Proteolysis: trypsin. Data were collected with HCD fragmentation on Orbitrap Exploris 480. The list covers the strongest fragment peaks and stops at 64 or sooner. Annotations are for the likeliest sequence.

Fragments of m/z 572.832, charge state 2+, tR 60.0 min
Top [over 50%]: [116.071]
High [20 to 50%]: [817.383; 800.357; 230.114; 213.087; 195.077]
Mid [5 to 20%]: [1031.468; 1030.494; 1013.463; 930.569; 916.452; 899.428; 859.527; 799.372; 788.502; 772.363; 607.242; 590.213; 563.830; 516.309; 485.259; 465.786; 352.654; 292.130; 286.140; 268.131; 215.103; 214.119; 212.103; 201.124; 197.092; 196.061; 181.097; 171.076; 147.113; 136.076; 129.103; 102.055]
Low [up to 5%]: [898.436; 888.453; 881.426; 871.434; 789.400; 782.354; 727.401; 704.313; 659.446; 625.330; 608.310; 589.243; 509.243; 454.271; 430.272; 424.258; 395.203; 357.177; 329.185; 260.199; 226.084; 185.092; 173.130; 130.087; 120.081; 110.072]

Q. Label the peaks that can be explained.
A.
129.103 y1-H2O
147.113 y1
859.527 y8
516.309 y10(2+)
215.103 b2
286.140 b3
465.786 y9(2+)
930.569 y9
268.131 b3-H2O
102.055 imm. E
563.830 precursor-H2O(2+)
197.092 b2-H2O
357.177 b4
659.446 y6
130.087 y1-NH3
260.199 y2
727.401 b7
430.272 y8(2+)

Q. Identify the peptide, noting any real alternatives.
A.
- [Acetyl]-ATAAEKLSALK | confident
Probably co-isolated: YQGNSGPLVNP (2+, m/z 573.28): y1 116.071, y2 230.114, b2 292.130, y3 329.185, b8 817.383, b9 916.452, b10 1030.494